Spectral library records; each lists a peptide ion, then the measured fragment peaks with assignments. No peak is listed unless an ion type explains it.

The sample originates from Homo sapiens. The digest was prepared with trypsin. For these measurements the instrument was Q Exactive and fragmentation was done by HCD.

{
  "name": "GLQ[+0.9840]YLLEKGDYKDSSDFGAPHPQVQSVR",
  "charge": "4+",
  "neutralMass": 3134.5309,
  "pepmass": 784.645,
  "masses": [136.076,143.118,171.113,175.119,207.124,215.138,226.118,235.121,243.135,249.160,265.118,274.188,277.156,292.166,293.113,300.155,406.197,407.233,463.220,524.291,571.313,576.303,618.976,661.854,673.331,709.854,719.365,730.679,731.012,762.888,773.374,780.394,806.393,813.458,854.086,855.404,863.911,891.787,927.955,928.461,989.153,1044.982,1047.577,1095.512,1118.573],
  "heights": [54,100,69,45,16,6,19,25,12,10,6,6,11,5,7,43,7,40,13,28,10,16,13,47,30,11,25,6,12,27,20,11,34,98,36,9,42,18,6,11,17,6,32,11,16],
  "ion": ["imm. Y","a2+","b2+","y1+","int(PH-CO)","int(LQ[+0.9840]-CO)","int(PQ)","int(PH)","int(LQ[+0.9840])","int(YL-CO)","int(Q[+0.9840]Y-CO)","y2+","int(YL)","int(YK)","int(Q[+0.9840]Y)","b3+","int(LQ[+0.9840]Y)","y7++","b4+","y9++","y5-NH3+","b5+","y17+++","y12++","y18+++","y25++++","y13++","y20+++","y20+++ isotope","b13++","y21+++","p-NH3++++","b14++","y7+","y23+++","y16-NH3++","y16++","y24+++","y17++","y17++ isotope","y26+++","b19++","y9+","y20++","b10+"]
}
Confidence: 0.98